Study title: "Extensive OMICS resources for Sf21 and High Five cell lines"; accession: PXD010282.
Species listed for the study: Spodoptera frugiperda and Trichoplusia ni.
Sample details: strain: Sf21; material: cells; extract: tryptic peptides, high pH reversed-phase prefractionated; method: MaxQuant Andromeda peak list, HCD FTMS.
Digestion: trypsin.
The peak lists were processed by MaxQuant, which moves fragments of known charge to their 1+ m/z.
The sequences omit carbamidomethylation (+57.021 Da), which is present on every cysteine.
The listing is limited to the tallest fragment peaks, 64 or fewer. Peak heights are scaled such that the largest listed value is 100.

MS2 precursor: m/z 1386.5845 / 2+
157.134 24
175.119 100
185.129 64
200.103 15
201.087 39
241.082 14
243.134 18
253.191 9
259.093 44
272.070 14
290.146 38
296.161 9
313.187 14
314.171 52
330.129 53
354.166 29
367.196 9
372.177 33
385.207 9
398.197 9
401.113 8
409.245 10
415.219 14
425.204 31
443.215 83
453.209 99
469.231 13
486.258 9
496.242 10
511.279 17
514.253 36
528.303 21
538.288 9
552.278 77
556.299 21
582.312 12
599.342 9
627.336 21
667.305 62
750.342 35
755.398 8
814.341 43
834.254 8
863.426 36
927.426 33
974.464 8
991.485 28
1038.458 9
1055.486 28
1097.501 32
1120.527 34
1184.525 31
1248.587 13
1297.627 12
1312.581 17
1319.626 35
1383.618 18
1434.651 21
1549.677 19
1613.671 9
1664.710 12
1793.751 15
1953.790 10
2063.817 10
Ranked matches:
1) LAEELAQCEDDDAQEQLM(ox)DVYDR [very strong, 99%]
Elemental formula: C112H174N30O48S2; Calculated monoisotopic mass: 2771.1538 Da; Precursor mass error: +0.2 ppm; Matched intensity: 86%; Bond coverage: 18 of 22; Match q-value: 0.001; Order not shown by the fragments: L1-A2, C8-D10
Explained peaks: 157.134 = a2; 175.119 = y1; 185.129 = b2; 200.103 = internal AQ; 201.087 = internal AE; 241.082 = internal EE-H2O; 243.134 = internal EL; 259.093 = internal EE; 290.146 = y2; 296.161 = b3-H2O; 313.187 = internal LAQ; 314.171 = b3; 330.129 = internal AEE; 354.166 = internal EEL-H2O; 372.177 = internal EEL; 415.219 = a4; 425.204 = b4-H2O; 443.215 = b4; 453.209 = y3; 528.303 = a5; 538.288 = b5-H2O; 552.278 = y4; 556.299 = b5; 599.342 = a6; 627.336 = b6; 667.305 = y5; 750.342 = y6-CH4SO; 755.398 = b7; 814.341 = y6; 863.426 = y7-CH4SO; 927.426 = y7; 991.485 = y8-CH4SO; 1038.458 = y8-NH3; 1055.486 = y8; 1120.527 = y9-CH4SO; 1184.525 = y9; 1248.587 = y10-CH4SO; 1312.581 = y10; 1319.626 = y11-CH4SO; 1383.618 = y11; 1434.651 = y12-CH4SO; 1549.677 = y13-CH4SO; 1613.671 = y13; 1664.710 = y14-CH4SO; 1793.751 = y15-CH4SO; 1953.790 = y16-CH4SO